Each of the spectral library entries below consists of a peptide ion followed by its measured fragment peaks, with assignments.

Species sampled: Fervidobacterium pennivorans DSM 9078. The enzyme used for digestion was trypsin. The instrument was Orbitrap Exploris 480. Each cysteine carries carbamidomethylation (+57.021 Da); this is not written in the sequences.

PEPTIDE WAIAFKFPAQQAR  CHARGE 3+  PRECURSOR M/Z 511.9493
1163.627 (int. 0.054)(y10) 1092.594 (int. 0.072)(y9) 945.526 (int. 0.162)(y8) 922.476 (int. 0.197)
921.473 (int. 0.049) 865.462 (int. 0.055) 817.430 (int. 0.533)(y7) 801.432 (int. 0.066)
800.418 (int. 0.048) 718.387 (int. 0.091) 717.385 (int. 0.080) 702.368 (int. 0.057)
678.393 (int. 0.051) 674.380 (int. 0.053)(y12^2) 670.362 (int. 1.000)(y6) 653.340 (int. 0.052)(y6-17)
618.317 (int. 0.176) 617.316 (int. 0.082) 605.312 (int. 0.127) 604.308 (int. 0.092)
587.303 (int. 0.080) 586.300 (int. 0.053) 582.319 (int. 0.053)(y10^2) 573.309 (int. 0.129)(y5)
502.272 (int. 0.091)(y4) 494.274 (int. 0.091)(internal AFKF) 488.236 (int. 0.074) 487.228 (int. 0.051)
473.264 (int. 0.054)(y8^2) 431.236 (int. 0.050) 425.216 (int. 0.051)(internal PAQQ) 417.211 (int. 0.065)
335.685 (int. 0.113)(y6^2) 312.155 (int. 0.066) 304.165 (int. 0.119) 276.170 (int. 0.174)(internal FK)
258.123 (int. 0.248)(b2) 256.165 (int. 0.114)(internal AIA) 241.097 (int. 0.135) 230.130 (int. 0.231)(a2)
226.562 (int. 0.068) 221.095 (int. 0.303) 213.104 (int. 0.056) 213.086 (int. 0.089)
205.097 (int. 0.061) 201.122 (int. 0.057) 197.128 (int. 0.152) 191.118 (int. 0.055)
185.127 (int. 0.198)(internal AI) 175.119 (int. 0.120)(y1) 173.092 (int. 0.088) 170.060 (int. 0.333)
169.133 (int. 0.117) 159.091 (int. 0.587)(imm W) 158.096 (int. 0.173) 157.133 (int. 0.208)(internal AI-28)
147.113 (int. 0.064) 143.118 (int. 0.064) 136.076 (int. 0.090) 132.081 (int. 0.167)
130.085 (int. 0.047) 130.065 (int. 0.261) 129.102 (int. 0.851) 120.081 (int. 0.784)(imm F)
How sure: almost certain, 99%

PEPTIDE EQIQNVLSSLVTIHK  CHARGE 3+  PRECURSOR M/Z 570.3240
1210.719 (int. 0.070)(y11) 997.600 (int. 0.266)(y9) 992.415 (int. 0.075) 970.528 (int. 0.118)
884.518 (int. 0.506)(y8) 878.467 (int. 0.127) 873.471 (int. 0.125) 845.359 (int. 0.263)
797.492 (int. 0.197)(y7) 760.382 (int. 0.363) 750.367 (int. 0.107) 714.318 (int. 0.137)
712.359 (int. 0.139)(b6) 710.456 (int. 0.104)(y6) 695.334 (int. 0.096)(b6-17) 694.350 (int. 0.102)(b6-18)
674.362 (int. 0.108) 661.382 (int. 0.082)(y12-17^2) 645.357 (int. 0.073) 617.819 (int. 0.122)
613.293 (int. 0.155)(b5) 608.819 (int. 0.101) 599.290 (int. 0.114) 597.372 (int. 0.266)(y5)
595.283 (int. 0.094)(b5-18) 498.305 (int. 0.188)(y4) 488.271 (int. 0.080) 485.762 (int. 0.186)
397.257 (int. 0.090)(y3) 356.190 (int. 0.105)(internal IQN) 353.183 (int. 0.130)(b3-18) 326.171 (int. 0.107)
325.187 (int. 0.073) 304.163 (int. 0.137) 295.142 (int. 0.079) 284.171 (int. 0.405)(y2)
271.141 (int. 0.068) 267.148 (int. 0.228)(y2-17) 266.160 (int. 0.139)(y2-18) 258.108 (int. 0.164)(b2)
248.159 (int. 0.132) 243.109 (int. 0.107) 242.150 (int. 0.163) 240.098 (int. 0.321)(b2-18)
233.165 (int. 0.094) 226.544 (int. 0.311) 226.082 (int. 0.076) 214.118 (int. 0.114)
212.103 (int. 0.086) 207.113 (int. 0.149) 201.123 (int. 0.104) 186.124 (int. 0.202)
185.164 (int. 0.082) 183.149 (int. 0.245) 175.118 (int. 0.087) 173.128 (int. 0.082)
147.113 (int. 0.168)(y1) 147.076 (int. 0.091) 143.118 (int. 0.119) 136.075 (int. 0.303)
130.086 (int. 0.081)(y1-17) 129.102 (int. 0.336)(y1-18) 129.066 (int. 0.269) 120.081 (int. 1.000)
How sure: almost certain, 99%

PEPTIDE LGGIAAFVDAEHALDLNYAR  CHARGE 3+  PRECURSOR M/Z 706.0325
1486.732 (int. 0.129)(y13) 1387.660 (int. 0.322)(y12) 1272.632 (int. 0.156)(y11) 1201.596 (int. 0.182)(y10)
1080.559 (int. 0.076) 1072.554 (int. 0.441)(y9) 1002.004 (int. 0.108)(y19^2) 1000.585 (int. 0.076)
951.506 (int. 0.091) 935.495 (int. 0.492)(y8) 929.542 (int. 0.141) 888.439 (int. 0.422)(y16^2)
864.456 (int. 0.290)(y7) 858.506 (int. 0.092) 852.919 (int. 0.246)(y15^2) 841.385 (int. 0.108)
838.419 (int. 0.089) 817.399 (int. 0.216)(y14^2) 770.341 (int. 0.069) 755.403 (int. 0.153)
751.373 (int. 0.210)(y6) 745.423 (int. 0.090) 743.865 (int. 0.172)(y13^2) 742.344 (int. 0.064)
740.314 (int. 0.091) 738.376 (int. 0.074) 698.383 (int. 0.085) 694.334 (int. 0.156)(y12^2)
681.444 (int. 0.141) 637.336 (int. 0.144) 636.816 (int. 0.090)(y11^2) 636.347 (int. 0.278)(y5)
536.779 (int. 0.173)(y9^2) 523.260 (int. 0.075)(y4) 384.260 (int. 0.072) 370.208 (int. 0.083)
342.217 (int. 0.081) 341.220 (int. 0.090)(b4) 326.170 (int. 0.203) 313.223 (int. 0.406)(a4)
299.171 (int. 0.229)(internal GGIA) 290.150 (int. 0.155)(internal AAF) 287.160 (int. 0.086) 246.157 (int. 0.067)(y2)
242.150 (int. 0.102)(internal GIA) 230.138 (int. 0.070) 228.134 (int. 0.839)(b3) 226.568 (int. 0.133)
226.535 (int. 0.103) 219.113 (int. 0.089)(internal AF) 215.138 (int. 0.083) 211.144 (int. 0.139)
201.123 (int. 0.066) 200.139 (int. 0.193)(a3) 185.128 (int. 0.080)(internal IA) 183.149 (int. 0.189)
175.119 (int. 0.208)(y1) 171.113 (int. 0.336)(b2) 157.133 (int. 0.081)(internal IA-28) 147.113 (int. 0.073)
143.118 (int. 0.446)(a2) 136.076 (int. 0.230)(imm Y) 129.102 (int. 0.289) 120.081 (int. 1.000)(imm F)
How sure: almost certain, 99%

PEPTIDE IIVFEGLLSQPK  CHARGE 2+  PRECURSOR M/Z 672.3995
1385.686 (int. 0.130) 1284.639 (int. 0.117) 1255.667 (int. 0.169) 1156.599 (int. 0.413)
1147.577 (int. 0.328) 1138.593 (int. 0.100) 1117.623 (int. 0.341)(y10) 1065.524 (int. 0.237)
1032.554 (int. 0.256) 1018.556 (int. 0.390)(y9) 986.488 (int. 0.096) 964.478 (int. 0.137)
919.465 (int. 0.390) 877.450 (int. 0.090) 875.461 (int. 0.100) 871.485 (int. 0.243)(y8)
862.448 (int. 0.104) 823.422 (int. 0.121) 784.400 (int. 0.092) 764.364 (int. 0.164)
763.377 (int. 0.545) 747.362 (int. 0.290) 743.460 (int. 0.096) 742.447 (int. 0.266)(y7)
727.377 (int. 0.080) 693.343 (int. 0.089) 650.292 (int. 1.000) 642.819 (int. 0.144)
614.286 (int. 0.121) 572.339 (int. 0.103)(y5) 563.260 (int. 0.328) 520.285 (int. 0.095)
492.222 (int. 0.220) 459.256 (int. 0.142)(y4) 361.185 (int. 0.097) 355.196 (int. 0.139)(y3-17)
354.141 (int. 0.098) 327.204 (int. 0.106) 326.244 (int. 0.123)(b3) 279.117 (int. 0.101)
261.160 (int. 0.088) 260.124 (int. 0.179) 253.093 (int. 0.082) 251.122 (int. 0.265)
247.145 (int. 0.077) 244.166 (int. 0.293)(y2) 242.114 (int. 0.175) 239.114 (int. 0.080)
233.164 (int. 0.096) 227.175 (int. 0.732)(b2) 226.541 (int. 0.131) 219.149 (int. 0.145)
215.139 (int. 0.085) 214.119 (int. 0.076) 201.123 (int. 0.099) 199.180 (int. 0.826)(a2)
187.144 (int. 0.105) 175.119 (int. 0.433) 169.133 (int. 0.081) 159.076 (int. 0.234)
136.076 (int. 0.264) 131.081 (int. 0.106) 129.102 (int. 0.250)(y1-18) 120.081 (int. 0.273)(imm F)
How sure: almost certain, 99%

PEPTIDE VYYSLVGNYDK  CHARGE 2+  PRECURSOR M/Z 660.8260
1352.715 (int. 0.029) 1221.580 (int. 0.051)(y10) 1167.593 (int. 0.108) 1130.548 (int. 0.053)
1102.552 (int. 0.034) 1074.549 (int. 0.054) 1058.515 (int. 0.284)(y9) 992.546 (int. 0.074)
991.526 (int. 0.039) 961.470 (int. 0.054) 904.452 (int. 0.279) 895.451 (int. 0.268)(y8)
885.462 (int. 0.036) 876.456 (int. 0.356) 832.426 (int. 0.050) 808.420 (int. 0.109)(y7)
791.368 (int. 0.195) 772.377 (int. 0.148) 695.335 (int. 0.218)(y6) 621.259 (int. 0.039)
596.267 (int. 0.278)(y5) 586.299 (int. 0.098) 539.245 (int. 0.048)(y4) 492.214 (int. 0.029)
425.203 (int. 0.067)(y3) 423.233 (int. 0.031) 417.197 (int. 0.161) 399.188 (int. 0.077)
364.187 (int. 0.031)(internal YSL) 361.175 (int. 0.029) 346.176 (int. 0.069)(internal YSL-18) 328.150 (int. 0.086)
327.133 (int. 0.029)(internal YY) 299.138 (int. 0.070)(internal YY-28) 293.112 (int. 0.031) 284.123 (int. 0.032)
279.096 (int. 0.034)(internal YD) 265.118 (int. 0.099) 263.139 (int. 0.256)(b2) 262.139 (int. 0.063)(y2)
251.103 (int. 0.056)(internal YS) 247.144 (int. 0.050) 247.108 (int. 0.041) 235.144 (int. 0.592)(a2)
230.077 (int. 0.028) 227.102 (int. 0.239) 226.563 (int. 0.040) 225.098 (int. 0.040)
223.108 (int. 0.029)(internal YS-28) 219.149 (int. 0.075) 214.118 (int. 0.049) 201.123 (int. 0.043)(internal SL)
199.180 (int. 0.030) 199.108 (int. 0.105) 191.102 (int. 0.089) 175.119 (int. 0.073)
169.097 (int. 0.034) 159.091 (int. 0.042) 147.113 (int. 0.071)(y1) 143.082 (int. 0.037)
136.076 (int. 1.000)(imm Y) 130.086 (int. 0.034)(y1-17) 129.102 (int. 0.136)(y1-18) 120.081 (int. 0.086)
How sure: almost certain, 99%

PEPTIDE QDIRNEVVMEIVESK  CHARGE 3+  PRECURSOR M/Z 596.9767
954.495 (int. 0.152)(b8) 937.478 (int. 0.137)(b8-17) 934.490 (int. 0.213)(y8) 927.519 (int. 0.107)
918.505 (int. 0.163) 855.432 (int. 0.338)(b7) 838.405 (int. 0.249)(b7-17) 835.424 (int. 0.397)(y7)
819.442 (int. 0.137) 756.362 (int. 0.453)(b6) 748.403 (int. 0.105) 739.339 (int. 0.359)(b6-17)
704.382 (int. 0.275)(y6) 644.851 (int. 0.102) 617.365 (int. 0.370) 610.292 (int. 0.154)(b5-17)
598.787 (int. 0.130)(b10-18^2) 590.972 (int. 0.083)(precursor-18^3) 579.352 (int. 0.098) 575.342 (int. 0.205)(y5)
513.280 (int. 0.115)(b4) 500.306 (int. 0.079) 478.302 (int. 1.000) 473.239 (int. 0.078)
462.258 (int. 0.241)(y4) 450.307 (int. 0.480) 443.288 (int. 0.218) 419.212 (int. 0.157)(b7-18^2)
414.223 (int. 0.081) 378.686 (int. 0.123)(b6^2) 374.174 (int. 0.123)(internal MEI) 369.680 (int. 0.267)(b6-18^2)
365.218 (int. 0.759) 363.187 (int. 0.172)(y3) 360.159 (int. 0.104)(internal VME) 349.183 (int. 0.097)
345.178 (int. 0.201)(y3-18) 337.223 (int. 0.658) 324.229 (int. 0.124) 277.155 (int. 0.152)
268.166 (int. 0.119) 261.090 (int. 0.164) 252.134 (int. 0.122) 249.160 (int. 0.292)
244.093 (int. 0.101)(b2) 234.145 (int. 0.338)(y2) 226.553 (int. 0.598) 216.135 (int. 0.079)(y2-18)
215.140 (int. 0.094) 211.144 (int. 0.234) 207.113 (int. 0.208) 201.123 (int. 0.075)
183.149 (int. 0.202) 175.119 (int. 0.080) 173.129 (int. 0.106) 171.113 (int. 0.130)
157.133 (int. 0.102) 155.081 (int. 0.164) 147.112 (int. 0.251)(y1) 143.118 (int. 0.341)
136.076 (int. 0.628) 130.086 (int. 0.096)(y1-17) 129.102 (int. 0.376)(y1-18) 120.081 (int. 0.442)
How sure: almost certain, 99%